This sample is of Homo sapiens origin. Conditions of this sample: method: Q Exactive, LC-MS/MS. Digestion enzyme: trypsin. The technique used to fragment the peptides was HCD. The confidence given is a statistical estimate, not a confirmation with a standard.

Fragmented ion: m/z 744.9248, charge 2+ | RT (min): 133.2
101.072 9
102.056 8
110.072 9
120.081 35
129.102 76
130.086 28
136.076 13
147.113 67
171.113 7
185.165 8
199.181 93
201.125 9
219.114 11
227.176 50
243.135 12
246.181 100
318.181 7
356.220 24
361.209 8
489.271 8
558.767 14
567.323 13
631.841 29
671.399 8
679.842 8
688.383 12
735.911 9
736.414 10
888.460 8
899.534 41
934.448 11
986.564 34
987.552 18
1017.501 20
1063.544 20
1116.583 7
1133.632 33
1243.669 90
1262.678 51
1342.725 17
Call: LIEFSPLRATDVK
Estimated confidence: secure, 99%
Molecular formula: C68H113N17O20 | Theoretical neutral mass: 1487.8348 Da | Precursor error: +0.2 ppm | Cleavages seen: 8 of 12 | Protein: N-acetylgalactosamine kinase (GALK2, Q01415)
Peaks accounted for: 246.18 y2; 199.18 a2; 1243.67 b11; 129.10 y1-18; 147.11 y1; 1262.68 y11; 227.18 b2; 899.53 y8; 120.08 imm. F; 986.56 y9; 1133.63 y10; 631.84 y11^2; 130.09 y1-17; 356.22 b3; 567.32 y10^2; 243.14 internal IE; 688.38 y12^2; 736.41 precursor-17^2; 102.06 imm. E; 361.21 y3